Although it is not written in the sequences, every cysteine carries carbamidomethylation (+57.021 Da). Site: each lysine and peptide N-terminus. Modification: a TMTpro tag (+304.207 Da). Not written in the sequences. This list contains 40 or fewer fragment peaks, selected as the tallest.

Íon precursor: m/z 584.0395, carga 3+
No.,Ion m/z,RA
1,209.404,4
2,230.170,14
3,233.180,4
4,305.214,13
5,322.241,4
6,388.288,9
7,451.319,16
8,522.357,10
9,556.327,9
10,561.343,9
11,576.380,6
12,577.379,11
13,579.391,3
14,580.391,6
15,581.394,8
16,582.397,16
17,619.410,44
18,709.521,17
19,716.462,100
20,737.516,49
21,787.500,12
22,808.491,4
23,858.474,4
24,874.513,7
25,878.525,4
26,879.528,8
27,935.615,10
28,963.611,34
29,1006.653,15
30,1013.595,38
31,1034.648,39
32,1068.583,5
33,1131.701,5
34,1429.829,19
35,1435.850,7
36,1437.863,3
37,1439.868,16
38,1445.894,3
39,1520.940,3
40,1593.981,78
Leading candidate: KPEAPPAK [99%]
Calculated monoisotopic mass: 1749.0970 Da | Precursor mass error: -0.2 ppm | Backbone bonds with an ion: 6 of 7 | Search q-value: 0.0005 | Neutral mass: 1749.097 Da | Order not shown by the fragments: P2-E3
Ions assigned: {"305.214": "intact tag", "451.319": "y1", "522.357": "y2", "619.410": "y3", "709.521": "a1", "716.462": "y4", "737.516": "b1", "787.500": "y5", "935.615": "a3", "963.611": "b3", "1006.653": "a4", "1013.595": "y7", "1034.648": "b4", "1131.701": "b5"}

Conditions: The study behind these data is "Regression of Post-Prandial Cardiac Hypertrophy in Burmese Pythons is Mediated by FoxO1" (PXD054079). Species sampled: Python bivittatus. The sample: material: heart ventricle tissue; mixed: pooled feeding timepoints (TMT multiplex). Proteins were cut into peptides with trypsin. Instrument of acquisition: Q Exactive HF-X. The software merged each recognised isotope cluster into one peak at charge 1.